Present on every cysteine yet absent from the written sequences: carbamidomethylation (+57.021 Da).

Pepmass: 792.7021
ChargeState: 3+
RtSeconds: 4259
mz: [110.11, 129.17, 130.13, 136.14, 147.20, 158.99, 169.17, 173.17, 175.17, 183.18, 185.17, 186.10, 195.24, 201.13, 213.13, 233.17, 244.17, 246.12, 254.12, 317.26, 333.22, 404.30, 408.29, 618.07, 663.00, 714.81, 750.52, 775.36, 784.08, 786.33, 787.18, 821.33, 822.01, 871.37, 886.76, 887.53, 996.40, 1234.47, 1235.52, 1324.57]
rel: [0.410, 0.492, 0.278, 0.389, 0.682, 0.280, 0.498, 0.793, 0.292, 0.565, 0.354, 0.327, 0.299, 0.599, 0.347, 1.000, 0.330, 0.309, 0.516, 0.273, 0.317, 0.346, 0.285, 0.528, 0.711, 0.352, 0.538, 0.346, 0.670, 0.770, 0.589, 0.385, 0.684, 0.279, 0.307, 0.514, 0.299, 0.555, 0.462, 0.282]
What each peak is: 110.11 (immonium H); 129.17 (y1-H2O+); 136.14 (immonium Y); 147.20 (y1+); 158.99 (y3++); 173.17 (a2+); 201.13 (b2+); 244.17 (a3+); 246.12 (y2+); 254.12 (b3-H2O+); 317.26 (y3+); 618.07 (y12++); 714.81 (y14++); 750.52 (y15++); 786.33 (y16++); 821.33 (y17++); 886.76 (y18++); 996.40 (y19++); 1234.47 (y12+); 1235.52 (y12+ iso1)
Candidates, best first:
#1 LSANW(diox)MAAAGHPGEDAGLYDAVK (80%)
#2 LSANWM(diox)AAAGHPGEDAGLYDAVK (10%)
The fragments leave the site open.
Neutral mass: 2375.084 Da

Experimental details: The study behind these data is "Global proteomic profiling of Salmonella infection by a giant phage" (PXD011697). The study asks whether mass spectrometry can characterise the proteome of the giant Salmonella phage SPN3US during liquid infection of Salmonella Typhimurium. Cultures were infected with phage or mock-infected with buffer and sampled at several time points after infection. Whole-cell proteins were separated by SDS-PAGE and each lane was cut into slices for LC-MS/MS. Sample conditions: organism: Salmonella enterica serovar Typhimurium; material: cells; medium: M9CA medium with glucose. Digestion was done with trypsin. Acquisition instrument: Orbitrap Fusion Lumos. Fragment masses are of low resolution, good to about 0.5 m/z.